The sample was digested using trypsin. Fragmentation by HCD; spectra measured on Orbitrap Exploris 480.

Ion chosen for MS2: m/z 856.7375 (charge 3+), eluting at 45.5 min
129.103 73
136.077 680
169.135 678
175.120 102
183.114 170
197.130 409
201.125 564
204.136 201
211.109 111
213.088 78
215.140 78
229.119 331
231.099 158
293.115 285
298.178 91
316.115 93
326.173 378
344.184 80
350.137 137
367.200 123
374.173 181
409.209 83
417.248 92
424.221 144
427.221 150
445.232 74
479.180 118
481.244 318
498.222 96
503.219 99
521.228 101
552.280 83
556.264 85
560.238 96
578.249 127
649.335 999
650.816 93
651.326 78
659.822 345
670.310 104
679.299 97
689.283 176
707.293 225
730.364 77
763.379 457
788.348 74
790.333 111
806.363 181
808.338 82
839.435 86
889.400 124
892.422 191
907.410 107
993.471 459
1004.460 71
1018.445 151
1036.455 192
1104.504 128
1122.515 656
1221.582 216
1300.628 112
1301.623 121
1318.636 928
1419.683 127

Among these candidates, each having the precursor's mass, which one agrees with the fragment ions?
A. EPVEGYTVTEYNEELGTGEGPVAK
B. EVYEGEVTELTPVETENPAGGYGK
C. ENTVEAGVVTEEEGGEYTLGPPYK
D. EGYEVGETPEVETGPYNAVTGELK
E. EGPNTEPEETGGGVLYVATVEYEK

B (EVYEGEVTELTPVETENPAGGYGK).

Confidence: 0.99
Fragment annotation:
129.10 y1-H2O
136.08 imm. Y
169.14 internal-PV-CO
197.13 internal-PV
201.13 a2
204.14 y2
211.11 b2-H2O
213.09 internal-TE-H2O
215.14 internal-LT
229.12 b2
231.10 internal-TE
293.12 internal-YE
298.18 internal-TPV
316.12 internal-EGE
326.17 internal-PVE
344.18 internal-TEL
350.14 internal-YEG
367.20 y3
374.17 b3-H2O
424.22 y4
427.22 internal-TPVE
445.23 internal-TELT
479.18 internal-YEGE
481.24 y5
503.22 b4-H2O
521.23 b4
552.28 y6
556.26 internal-PVETE
560.24 b5-H2O
578.25 b5
649.34 y7
650.82 y13-H2O(2+)
659.82 y13(2+)
670.31 internal-PVETEN
679.30 a6
689.28 b6-H2O
707.29 b6
763.38 y8
788.35 b7-H2O
806.36 b7
889.40 b8-H2O
892.42 y9
907.41 b8
993.47 y10
1018.45 b9-H2O
1036.46 b9
1104.50 y11-H2O
1122.52 y11
1221.58 y12
1300.63 y13-H2O
1301.62 y13-H2O iso1
1318.64 y13
1419.68 y14